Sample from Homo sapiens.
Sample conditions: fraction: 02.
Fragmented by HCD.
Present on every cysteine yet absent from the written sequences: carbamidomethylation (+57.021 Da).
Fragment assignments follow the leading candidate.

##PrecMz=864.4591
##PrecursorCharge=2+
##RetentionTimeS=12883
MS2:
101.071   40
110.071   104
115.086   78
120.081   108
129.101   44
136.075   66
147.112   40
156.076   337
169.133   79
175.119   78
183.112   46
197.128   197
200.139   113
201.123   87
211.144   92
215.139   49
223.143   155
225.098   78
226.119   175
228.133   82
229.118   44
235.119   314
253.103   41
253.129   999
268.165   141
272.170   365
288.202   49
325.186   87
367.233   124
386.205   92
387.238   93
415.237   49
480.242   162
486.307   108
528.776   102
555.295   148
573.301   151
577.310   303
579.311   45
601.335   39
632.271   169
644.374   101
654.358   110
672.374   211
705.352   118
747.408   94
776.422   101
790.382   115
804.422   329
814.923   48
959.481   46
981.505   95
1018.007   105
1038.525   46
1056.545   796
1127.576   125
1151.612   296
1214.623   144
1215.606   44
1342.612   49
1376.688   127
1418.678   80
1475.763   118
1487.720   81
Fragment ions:
156.076  y1 +H
253.129  y2 +P
577.310  y5 +PQV
747.408  y7 +GL
959.481  y9 +PD
480.242  y9^2
1056.545  y10 +P
528.776  y10^2
1127.576  y11 +A
1214.623  y12 +S
814.923  y16^2
197.128  b2 +VP
367.233  b4 +LG
601.335  b6 +FS
672.374  b7 +A
981.505  b10 +PPD
1038.525  b11 +G
1151.612  b12 +L
1475.763  b15 +PQV
235.119  y2-H2O
555.295  y11-H2O^2
654.358  b7-H2O
169.133  a2
644.374  a7
200.139  int QV-CO
211.144  int PL
226.119  int PQ
228.133  int QV
268.165  int PLG
325.186  int PQV
573.301  int PLGFSA
101.071  imm(Q)
110.071  imm(H)
120.081  imm(F)
Match: VPLGFSAPPDGLPQVPH (0.99)
Modifications: none | Molecular formula: C81H122N20O22 | Precursor error: -0.4 ppm | Share of listed intensity explained: 68% | Cleavages seen: 12 of 16 | Stretches of unproven order: L3-G4, P9-D10, P13-V15